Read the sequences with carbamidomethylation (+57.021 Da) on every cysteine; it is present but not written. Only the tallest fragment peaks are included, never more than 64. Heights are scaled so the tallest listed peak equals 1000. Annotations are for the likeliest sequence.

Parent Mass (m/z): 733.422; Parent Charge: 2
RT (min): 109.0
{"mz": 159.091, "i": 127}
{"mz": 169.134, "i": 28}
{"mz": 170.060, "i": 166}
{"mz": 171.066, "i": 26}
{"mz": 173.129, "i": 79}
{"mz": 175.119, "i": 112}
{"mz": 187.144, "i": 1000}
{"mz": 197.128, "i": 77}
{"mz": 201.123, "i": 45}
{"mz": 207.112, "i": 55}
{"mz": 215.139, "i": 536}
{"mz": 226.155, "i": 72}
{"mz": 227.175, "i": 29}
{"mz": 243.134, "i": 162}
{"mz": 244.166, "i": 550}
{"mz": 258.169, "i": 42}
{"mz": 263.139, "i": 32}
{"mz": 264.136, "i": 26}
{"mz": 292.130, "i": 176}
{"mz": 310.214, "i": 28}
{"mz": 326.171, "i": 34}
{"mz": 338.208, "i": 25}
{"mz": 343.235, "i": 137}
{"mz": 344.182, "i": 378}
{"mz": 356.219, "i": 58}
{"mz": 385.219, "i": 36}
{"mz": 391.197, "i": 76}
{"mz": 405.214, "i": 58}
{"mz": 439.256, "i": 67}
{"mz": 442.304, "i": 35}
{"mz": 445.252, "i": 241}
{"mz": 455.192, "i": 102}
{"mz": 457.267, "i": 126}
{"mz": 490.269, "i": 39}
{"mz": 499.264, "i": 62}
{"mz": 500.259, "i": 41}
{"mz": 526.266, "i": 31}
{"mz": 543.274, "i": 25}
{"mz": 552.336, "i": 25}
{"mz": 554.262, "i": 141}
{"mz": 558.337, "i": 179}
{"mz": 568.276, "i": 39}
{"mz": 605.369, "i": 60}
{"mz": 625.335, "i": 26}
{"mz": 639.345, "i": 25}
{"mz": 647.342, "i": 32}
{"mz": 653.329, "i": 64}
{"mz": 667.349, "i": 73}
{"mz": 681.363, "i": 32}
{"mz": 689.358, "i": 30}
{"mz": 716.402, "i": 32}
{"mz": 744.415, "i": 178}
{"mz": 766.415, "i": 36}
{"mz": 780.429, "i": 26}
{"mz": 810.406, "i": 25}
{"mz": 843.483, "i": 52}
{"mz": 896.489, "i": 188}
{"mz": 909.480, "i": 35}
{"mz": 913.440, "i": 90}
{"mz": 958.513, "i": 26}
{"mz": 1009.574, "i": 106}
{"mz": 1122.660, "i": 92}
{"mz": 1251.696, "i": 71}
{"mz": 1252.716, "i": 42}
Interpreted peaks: 244.166 y2 | 343.235 y3 | 442.304 y4 | 605.369 y5 | 896.489 y7 | 1009.574 y8 | 1122.660 y9 | 1251.696 y10 | 215.139 b2 | 344.182 b3 | 457.267 b4 | 226.155 y2-H2O | 716.402 y6-NH3 | 197.128 b2-H2O | 326.171 b3-H2O | 439.256 b4-H2O | 552.336 b5-H2O | 187.144 a2 | 227.175 LL internal | 243.134 LE internal | 263.139 YV internal | 264.136 YQ-CO internal | 292.130 YQ internal | 338.208 LEL-H2O internal | 356.219 LEL internal | 391.197 QYV internal | 405.214 LYQ internal | 455.192 YQY internal | 490.269 QYVV internal | 554.262 YQYV internal | 568.276 LYQY internal
Putative IDs:
1. TLELLYQYVVPK [99%]
Formula: C71H112N14O19 | Monoisotopic mass: 1464.8228 Da | Neutral mass: 1464.829 Da | Stretches of unproven order: T1-L2, Y6-Q7, P11-K12

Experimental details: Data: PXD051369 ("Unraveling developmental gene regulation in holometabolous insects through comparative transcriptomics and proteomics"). This sample is of Bombyx mori origin. Sample details: material: whole animal; time: egg, freshly laid (white); stage: egg. The peptides result from digestion with trypsin. The peptide ions were fragmented by HCD; the mass spectrometer was Orbitrap Exploris 480.